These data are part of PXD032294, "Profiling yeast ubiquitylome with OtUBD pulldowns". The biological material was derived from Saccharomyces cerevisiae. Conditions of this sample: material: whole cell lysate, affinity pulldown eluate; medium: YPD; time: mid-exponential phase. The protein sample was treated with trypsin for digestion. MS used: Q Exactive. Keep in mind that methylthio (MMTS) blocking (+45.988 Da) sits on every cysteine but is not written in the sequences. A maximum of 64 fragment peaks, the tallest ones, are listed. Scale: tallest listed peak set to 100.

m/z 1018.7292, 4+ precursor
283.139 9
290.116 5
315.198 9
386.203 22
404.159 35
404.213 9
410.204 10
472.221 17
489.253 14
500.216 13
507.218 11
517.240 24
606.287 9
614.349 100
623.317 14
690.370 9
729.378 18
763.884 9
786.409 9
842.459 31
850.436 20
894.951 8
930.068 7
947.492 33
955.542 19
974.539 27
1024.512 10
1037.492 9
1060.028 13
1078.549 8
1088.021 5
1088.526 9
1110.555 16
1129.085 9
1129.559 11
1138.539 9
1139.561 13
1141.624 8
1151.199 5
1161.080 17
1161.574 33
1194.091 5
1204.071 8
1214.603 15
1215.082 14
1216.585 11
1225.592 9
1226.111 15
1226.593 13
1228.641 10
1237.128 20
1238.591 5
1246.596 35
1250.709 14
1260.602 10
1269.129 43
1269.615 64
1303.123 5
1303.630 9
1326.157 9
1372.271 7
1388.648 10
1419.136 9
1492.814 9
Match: SGPPANVASSDTNVDEVFFNRHDEEESWILDPIQEK (confidence 90%)
Mass error: +2.6 ppm | Share of listed intensity explained: 28% | From protein: Vacuolar protein sorting-associated protein 35 (VPS35, P34110) | Location: 498-533 | Organism: Saccharomyces cerevisiae
What each peak is:
  283.139 int. PAN
  386.203 y3-H2O
  404.213 y3
  410.204 b5
  507.218 b6-NH3
  606.287 b7-NH3
  614.349 y5
  623.317 b7
  729.378 y6
  842.459 y7
  955.542 y8
  1141.624 y9
  1216.585 y19++
  1228.641 y10